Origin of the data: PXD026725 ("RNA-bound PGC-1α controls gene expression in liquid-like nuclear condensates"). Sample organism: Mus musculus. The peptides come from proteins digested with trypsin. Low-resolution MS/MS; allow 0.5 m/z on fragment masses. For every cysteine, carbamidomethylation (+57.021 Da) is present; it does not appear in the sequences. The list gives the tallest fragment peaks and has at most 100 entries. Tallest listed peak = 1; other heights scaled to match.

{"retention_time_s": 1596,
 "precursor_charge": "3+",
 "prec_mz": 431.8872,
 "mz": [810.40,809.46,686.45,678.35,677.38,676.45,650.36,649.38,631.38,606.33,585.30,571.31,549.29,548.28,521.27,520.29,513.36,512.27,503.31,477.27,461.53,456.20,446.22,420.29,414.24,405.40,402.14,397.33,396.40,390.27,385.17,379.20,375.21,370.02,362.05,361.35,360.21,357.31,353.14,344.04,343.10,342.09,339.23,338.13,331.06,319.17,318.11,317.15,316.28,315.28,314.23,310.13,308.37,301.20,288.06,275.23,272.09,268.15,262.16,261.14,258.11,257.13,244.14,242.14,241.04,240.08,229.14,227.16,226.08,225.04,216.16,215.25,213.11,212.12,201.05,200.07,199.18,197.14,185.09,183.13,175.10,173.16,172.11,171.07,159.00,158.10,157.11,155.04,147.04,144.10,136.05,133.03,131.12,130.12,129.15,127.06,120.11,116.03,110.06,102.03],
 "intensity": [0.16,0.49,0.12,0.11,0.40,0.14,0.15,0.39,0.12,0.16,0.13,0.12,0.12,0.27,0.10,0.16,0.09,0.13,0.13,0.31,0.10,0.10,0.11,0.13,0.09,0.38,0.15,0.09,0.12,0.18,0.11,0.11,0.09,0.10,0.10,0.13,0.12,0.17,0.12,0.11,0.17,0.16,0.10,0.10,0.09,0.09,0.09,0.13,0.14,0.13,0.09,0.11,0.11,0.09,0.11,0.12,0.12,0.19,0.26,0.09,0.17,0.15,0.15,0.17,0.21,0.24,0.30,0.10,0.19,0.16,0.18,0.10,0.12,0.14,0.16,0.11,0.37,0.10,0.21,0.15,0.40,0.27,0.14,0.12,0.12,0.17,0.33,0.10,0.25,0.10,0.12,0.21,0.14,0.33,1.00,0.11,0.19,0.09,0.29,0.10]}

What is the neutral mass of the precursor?
M = (m/z − 1.00728) × 3 = 1292.640 Da.

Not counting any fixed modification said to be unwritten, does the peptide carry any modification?
The answer is no.

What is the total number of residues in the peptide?
The peptide has 12 residues.

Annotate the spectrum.
147.04 -> y1 +K, 262.16 -> y2 +D, 390.27 -> y3 +K, 477.27 -> y4 +S, 548.28 -> y5 +A, 649.38 -> y6 +T, 809.46 -> y7 +C, 405.40 -> y7++, 172.11 -> b2 +NG, 129.15 -> y1-H2O, 244.14 -> y2-H2O, 155.04 -> b2-NH3, 144.10 -> a2, 549.29 -> y5 M+1, 650.36 -> y6 M+1, 810.40 -> y7 M+1

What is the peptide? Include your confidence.
NGSLICTASKDK, probability 99%

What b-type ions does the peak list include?
b2.